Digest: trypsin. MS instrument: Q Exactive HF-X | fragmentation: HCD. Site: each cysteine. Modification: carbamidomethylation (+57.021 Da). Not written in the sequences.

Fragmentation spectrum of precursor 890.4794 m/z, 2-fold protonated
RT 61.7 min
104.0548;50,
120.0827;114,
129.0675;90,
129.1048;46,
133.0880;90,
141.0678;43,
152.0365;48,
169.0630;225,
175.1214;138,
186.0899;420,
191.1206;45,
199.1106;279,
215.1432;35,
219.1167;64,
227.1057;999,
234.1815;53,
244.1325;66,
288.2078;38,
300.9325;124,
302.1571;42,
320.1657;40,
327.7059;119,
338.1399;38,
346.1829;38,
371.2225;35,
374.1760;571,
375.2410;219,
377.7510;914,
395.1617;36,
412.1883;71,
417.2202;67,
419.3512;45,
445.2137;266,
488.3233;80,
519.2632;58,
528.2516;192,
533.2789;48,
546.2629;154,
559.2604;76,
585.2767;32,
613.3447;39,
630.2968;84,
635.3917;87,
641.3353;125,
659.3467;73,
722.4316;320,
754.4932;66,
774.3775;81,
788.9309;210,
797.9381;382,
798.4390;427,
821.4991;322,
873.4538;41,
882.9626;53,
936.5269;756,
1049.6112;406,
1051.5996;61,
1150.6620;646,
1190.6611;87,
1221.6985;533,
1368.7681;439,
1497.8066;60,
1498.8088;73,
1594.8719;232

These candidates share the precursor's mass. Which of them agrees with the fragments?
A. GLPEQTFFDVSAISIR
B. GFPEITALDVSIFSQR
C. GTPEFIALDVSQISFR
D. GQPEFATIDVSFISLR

Chosen: D (GQPEFATIDVSFISLR).

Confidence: 0.99
Peak assignments:
| m/z | ion |
|---|---|
| 120.0827 | imm. F |
| 169.0630 | b_2-NH3 |
| 175.1214 | y_1 |
| 186.0899 | b_2 |
| 191.1206 | FA-CO internal |
| 199.1106 | PE-CO internal |
| 215.1432 | TI internal |
| 219.1167 | FA internal |
| 227.1057 | PE internal |
| 288.2078 | y_2 |
| 320.1657 | FAT internal |
| 374.1760 | PEF internal |
| 375.2410 | y_3 |
| 395.1617 | b_4-NH3 |
| 412.1883 | b_4 |
| 445.2137 | PEFA internal |
| 488.3233 | y_4 |
| 546.2629 | PEFAT internal |
| 559.2604 | b_5 |
| 630.2968 | b_6 |
| 635.3917 | y_5 |
| 659.3467 | PEFATI internal |
| 722.4316 | y_6 |
| 788.9309 | y_14-H2O 2+ |
| 797.9381 | y_14 2+ |
| 798.4390 | y_14 2+ M+1 |
| 821.4991 | y_7 |
| 936.5269 | y_8 |
| 1049.6112 | y_9 |
| 1150.6620 | y_10 |
| 1221.6985 | y_11 |
| 1368.7681 | y_12 |
| 1497.8066 | y_13 |
| 1498.8088 | y_13 M+1 |
| 1594.8719 | y_14 |